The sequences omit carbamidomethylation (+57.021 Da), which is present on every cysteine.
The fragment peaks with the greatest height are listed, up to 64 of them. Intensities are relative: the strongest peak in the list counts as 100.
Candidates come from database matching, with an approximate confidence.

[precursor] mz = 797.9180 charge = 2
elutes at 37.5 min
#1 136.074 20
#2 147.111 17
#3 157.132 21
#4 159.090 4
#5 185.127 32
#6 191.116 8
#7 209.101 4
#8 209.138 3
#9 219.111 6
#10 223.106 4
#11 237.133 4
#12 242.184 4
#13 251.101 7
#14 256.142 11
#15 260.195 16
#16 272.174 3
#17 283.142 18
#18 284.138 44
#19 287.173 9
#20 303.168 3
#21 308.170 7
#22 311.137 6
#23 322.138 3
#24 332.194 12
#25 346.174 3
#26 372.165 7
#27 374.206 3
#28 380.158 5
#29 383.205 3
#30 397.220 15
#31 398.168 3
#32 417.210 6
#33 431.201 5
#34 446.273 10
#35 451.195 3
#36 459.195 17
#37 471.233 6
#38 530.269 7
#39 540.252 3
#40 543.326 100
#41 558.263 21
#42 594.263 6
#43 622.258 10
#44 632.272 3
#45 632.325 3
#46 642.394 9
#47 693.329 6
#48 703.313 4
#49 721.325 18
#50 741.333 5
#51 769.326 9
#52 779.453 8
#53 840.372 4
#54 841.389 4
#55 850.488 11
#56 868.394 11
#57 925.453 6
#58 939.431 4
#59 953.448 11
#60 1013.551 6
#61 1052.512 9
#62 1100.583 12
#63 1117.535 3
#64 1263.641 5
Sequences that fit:
1) LAFYSYAHVPWIK (0.99)
Molecular formula: C81H111N17O17; Calculated mass: 1593.8344 Da; Precursor error: -8.1 ppm; Share of listed intensity explained: 76%; Backbone bonds with an ion: 11 of 12; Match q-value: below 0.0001; Protein: Coproporphyrinogen-III oxidase (Fjoh_2542, A5FGU6); Residues: 237-249; Species: Flavobacterium johnsoniae; Order not shown by the fragments: L1-A2
Annotation: 136.074 imm(Y), 147.111 y1, 157.132 a2, 159.090 imm(W), 185.127 b2, 191.116 AF-CO internal, 209.101 AH internal, 209.138 HV-CO internal, 219.111 AF internal, 223.106 YS-CO internal, 237.133 HV internal, 242.184 y2-H2O, 251.101 YS internal, 256.142 PW-CO internal, 260.195 y2, 283.142 FY-CO internal, 284.138 PW internal, 308.170 AHV internal, 311.137 FY internal, 322.138 SYA internal, 332.194 b3, 372.165 YAH internal, 380.158 FYS-H2O internal, 383.205 VPW internal, 397.220 PWI internal, 398.168 FYS internal, 446.273 y3, 459.195 SYAH internal, 471.233 YAHV internal, 543.326 y4, 632.325 y10++, 642.394 y5, 779.453 y6, 850.488 y7, 925.453 a8, 953.448 b8, 1013.551 y8, 1052.512 b9, 1100.583 y9, 1263.641 y10

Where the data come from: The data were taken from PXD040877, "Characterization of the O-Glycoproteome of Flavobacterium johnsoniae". Sample species: Flavobacterium johnsoniae UW101. Sample details: strain: UW101; material: soluble fraction; extract: SDS-PAGE gel bands, trypsin digest. The enzyme used for digestion was trypsin. Mass spectrometer used: Orbitrap Fusion Lumos.